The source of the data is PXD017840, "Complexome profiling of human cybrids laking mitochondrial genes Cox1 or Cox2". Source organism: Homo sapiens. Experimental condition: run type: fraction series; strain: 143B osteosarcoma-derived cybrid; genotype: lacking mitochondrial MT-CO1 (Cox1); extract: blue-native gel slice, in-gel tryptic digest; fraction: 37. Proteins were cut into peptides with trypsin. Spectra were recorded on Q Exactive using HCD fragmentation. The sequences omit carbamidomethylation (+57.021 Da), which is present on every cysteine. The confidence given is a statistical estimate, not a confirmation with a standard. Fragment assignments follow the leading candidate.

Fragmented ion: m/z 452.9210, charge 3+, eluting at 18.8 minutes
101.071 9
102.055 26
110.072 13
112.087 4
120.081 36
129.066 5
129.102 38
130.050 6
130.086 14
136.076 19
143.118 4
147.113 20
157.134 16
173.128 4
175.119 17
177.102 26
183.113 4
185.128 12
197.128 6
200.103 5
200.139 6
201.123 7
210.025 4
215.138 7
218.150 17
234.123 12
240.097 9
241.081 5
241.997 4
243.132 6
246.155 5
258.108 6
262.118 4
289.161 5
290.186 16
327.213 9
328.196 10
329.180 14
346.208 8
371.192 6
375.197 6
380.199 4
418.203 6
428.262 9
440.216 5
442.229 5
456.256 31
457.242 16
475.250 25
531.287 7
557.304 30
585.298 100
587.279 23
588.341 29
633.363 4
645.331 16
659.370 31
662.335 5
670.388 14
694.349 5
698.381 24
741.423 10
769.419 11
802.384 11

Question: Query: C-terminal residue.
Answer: K (lysine).

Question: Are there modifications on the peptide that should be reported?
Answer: Negative.

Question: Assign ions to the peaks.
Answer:
101.07	immonium Q
102.06	immonium E
112.09	immonium R-NH3
120.08	b2-NH3++
129.10	y1-H2O+
130.09	y1-NH3+
147.11	y1+
157.13	int(LA-CO)
185.13	int(LA)
200.10	int(QA)
200.14	y2-H2O+
201.12	y2-NH3+
215.14	int(EL-CO)
218.15	y2+
240.10	int(EQ-H2O)
243.13	int(EL)
258.11	int(EQ)
327.21	b3+
328.20	y3-H2O+
329.18	y3-NH3+
346.21	y3+
371.19	int(LEQ)
428.26	a4+
442.23	int(ALEQ)
456.26	b4+
457.24	y4-H2O+
475.25	y4+
557.30	a5+
585.30	b5+
659.37	y6+
670.39	a6+
698.38	b6+
741.42	a7+
769.42	b7+

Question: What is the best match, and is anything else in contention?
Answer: RVAEELALEQAK
Estimated probability: 0.99

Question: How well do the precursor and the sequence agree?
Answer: theoretical_mz=452.9209; error=+0.2 ppm.